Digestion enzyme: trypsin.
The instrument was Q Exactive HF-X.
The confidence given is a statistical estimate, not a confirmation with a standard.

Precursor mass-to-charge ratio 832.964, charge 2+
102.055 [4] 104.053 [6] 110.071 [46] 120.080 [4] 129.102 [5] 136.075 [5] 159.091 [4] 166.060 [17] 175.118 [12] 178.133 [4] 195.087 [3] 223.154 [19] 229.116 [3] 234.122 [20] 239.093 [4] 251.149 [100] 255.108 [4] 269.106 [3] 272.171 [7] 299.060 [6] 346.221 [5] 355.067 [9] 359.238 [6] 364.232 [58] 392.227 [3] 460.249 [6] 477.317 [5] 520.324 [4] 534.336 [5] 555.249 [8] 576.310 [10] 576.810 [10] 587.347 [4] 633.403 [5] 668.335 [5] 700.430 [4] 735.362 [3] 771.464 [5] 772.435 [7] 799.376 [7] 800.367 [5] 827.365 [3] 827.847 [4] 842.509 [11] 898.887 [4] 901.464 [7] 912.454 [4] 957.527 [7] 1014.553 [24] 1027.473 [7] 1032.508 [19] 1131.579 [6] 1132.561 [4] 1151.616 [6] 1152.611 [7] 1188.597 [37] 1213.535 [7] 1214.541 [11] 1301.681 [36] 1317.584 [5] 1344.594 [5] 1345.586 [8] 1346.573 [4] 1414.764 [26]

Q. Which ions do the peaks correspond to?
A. 175.12 -> y_1+, 272.17 -> y_2+, 460.25 -> y_4+, 901.46 -> y_8+, 1032.51 -> y_9+, 1131.58 -> y_10+, 1188.60 -> y_11+, 1301.68 -> y_12+, 1414.76 -> y_13+, 251.15 -> b_2+, 364.23 -> b_3+, 477.32 -> b_4+, 534.34 -> b_5+, 633.40 -> b_6+, 346.22 -> b_3-H2O+, 223.15 -> a_2+, 102.06 -> Imm-E, 104.05 -> Imm-M, 110.07 -> Imm-H

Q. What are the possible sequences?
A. LHILGVMEQAISTPR - very strong

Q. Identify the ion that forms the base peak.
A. m/z 251.149 = b_2+; the first 2 residues (LH), charge 1+.

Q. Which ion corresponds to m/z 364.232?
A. At m/z 364.232 the ion is b_3+, which denotes the first 3 residues (LHI), charge 1+.

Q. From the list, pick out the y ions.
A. y1, y2, y4, y8, y9, y10, y11, y12 and y13.

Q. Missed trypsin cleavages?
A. Missed cleavages: none.